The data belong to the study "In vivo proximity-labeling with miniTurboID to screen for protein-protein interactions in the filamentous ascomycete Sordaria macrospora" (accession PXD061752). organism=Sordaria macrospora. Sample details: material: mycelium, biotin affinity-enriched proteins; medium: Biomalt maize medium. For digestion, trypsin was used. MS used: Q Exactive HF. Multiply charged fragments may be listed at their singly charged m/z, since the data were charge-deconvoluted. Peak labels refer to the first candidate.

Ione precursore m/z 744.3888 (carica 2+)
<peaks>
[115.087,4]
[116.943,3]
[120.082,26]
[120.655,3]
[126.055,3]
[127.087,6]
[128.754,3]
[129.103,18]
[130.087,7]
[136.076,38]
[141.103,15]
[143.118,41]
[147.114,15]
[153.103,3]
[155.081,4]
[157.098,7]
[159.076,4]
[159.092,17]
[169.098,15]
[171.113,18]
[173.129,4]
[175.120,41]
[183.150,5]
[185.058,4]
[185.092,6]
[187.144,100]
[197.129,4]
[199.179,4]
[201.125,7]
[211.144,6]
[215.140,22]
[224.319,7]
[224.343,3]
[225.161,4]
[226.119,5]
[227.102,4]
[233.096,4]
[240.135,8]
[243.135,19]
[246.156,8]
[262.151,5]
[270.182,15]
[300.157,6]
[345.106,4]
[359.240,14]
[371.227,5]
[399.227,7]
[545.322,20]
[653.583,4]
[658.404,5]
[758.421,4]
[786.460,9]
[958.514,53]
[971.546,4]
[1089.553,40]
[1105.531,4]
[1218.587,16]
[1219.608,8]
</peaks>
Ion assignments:
175.120  y1 +R
246.156  y2 +A
359.240  y3 +L
545.322  y4 +W
658.404  y5 +L
786.460  y6 +Q
958.514  y8 +GD
1089.553  y9 +M
1218.587  y10 +E
157.098  b2 +VG
270.182  b3 +I
399.227  b4 +E
129.103  a2
371.227  a4
300.157  internal-GIE
159.092  Imm-W
Proposed sequence: VGIEMGDQLWLAR
Confidence: almost certain, 99%
Formula: C66H106N18O19S
Calculated monoisotopic mass: 1486.7602 Da
Explained intensity: 38%
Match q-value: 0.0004
Protein match: Glutamine synthetase (SMACR_09041, A0A8S8ZJC2)
Species: Sordaria macrospora
Neutral mass: 1486.763 Da
Order taken from the database: V1-G2, G6-D7